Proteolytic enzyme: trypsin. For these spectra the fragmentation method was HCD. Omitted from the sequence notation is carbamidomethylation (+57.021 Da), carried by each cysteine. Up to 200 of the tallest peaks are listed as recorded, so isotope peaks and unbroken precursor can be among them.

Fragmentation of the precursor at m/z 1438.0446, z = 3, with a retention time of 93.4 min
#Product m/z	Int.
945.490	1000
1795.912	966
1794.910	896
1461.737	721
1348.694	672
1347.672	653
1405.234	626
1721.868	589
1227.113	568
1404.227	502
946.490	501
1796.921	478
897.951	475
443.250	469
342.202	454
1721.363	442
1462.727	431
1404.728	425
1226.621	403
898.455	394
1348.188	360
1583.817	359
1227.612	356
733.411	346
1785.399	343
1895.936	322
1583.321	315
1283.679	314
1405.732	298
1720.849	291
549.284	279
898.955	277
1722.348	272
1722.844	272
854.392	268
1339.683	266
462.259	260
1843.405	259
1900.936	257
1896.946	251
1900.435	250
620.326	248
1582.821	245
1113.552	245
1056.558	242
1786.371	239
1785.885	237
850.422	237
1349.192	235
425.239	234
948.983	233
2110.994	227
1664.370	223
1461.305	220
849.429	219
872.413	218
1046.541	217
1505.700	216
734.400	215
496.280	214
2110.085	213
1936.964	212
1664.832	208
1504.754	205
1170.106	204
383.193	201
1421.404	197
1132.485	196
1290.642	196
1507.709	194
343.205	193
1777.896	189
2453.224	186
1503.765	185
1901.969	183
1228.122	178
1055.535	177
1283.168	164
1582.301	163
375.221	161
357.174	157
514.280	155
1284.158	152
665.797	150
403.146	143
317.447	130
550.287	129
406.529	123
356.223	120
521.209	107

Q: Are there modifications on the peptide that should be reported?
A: None to report.

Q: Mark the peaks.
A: b3+ 342.202, b3+ isotope 343.205, int DQI 357.174, y3+ 375.221, int TADD 403.146, b4-H2O+ 425.239, b4+ 443.250, y4+ 462.259, b5-H2O+ 496.280, b5+ 514.280, y5+ 549.284, y5+ isotope 550.287, y6+ 620.326, y7+ 733.411, y16++ 849.429, b9-H2O+ 854.392, b9+ 872.413, y17++ 897.951, y17++ isotope 898.455, y17++ 2nd isotope 898.955, y9+ 945.490, y9+ isotope 946.490, y10+ 1046.541, y20++ 1055.535, b11-NH3+ 1132.485, y23++ 1226.621, y23++ isotope 1227.113, y23++ 2nd isotope 1227.612, y23++ 3rd isotope 1228.122, y24++ 1283.168, y24++ isotope 1283.679, y12+ 1290.642, y13+ 1347.672, y26++ 1404.227, y26++ isotope 1404.728, y26++ 2nd isotope 1405.234, y26++ 3rd isotope 1405.732, y14+ 1461.737, b14+ 1505.700, y29++ 1582.301, y31++ 1720.849, y31++ isotope 1721.363, y31++ 2nd isotope 1721.868, y17-NH3+ 1777.896, y17+ 1794.910, y17+ isotope 1795.912, y17+ 2nd isotope 1796.921, y18+ 1895.936, y18+ isotope 1896.946, y20+ 2110.085

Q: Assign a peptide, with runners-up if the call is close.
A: DLLTADDGANYDQIIEINLDTLTPHVNGPFTPDLASSIDK
Match confidence: 99%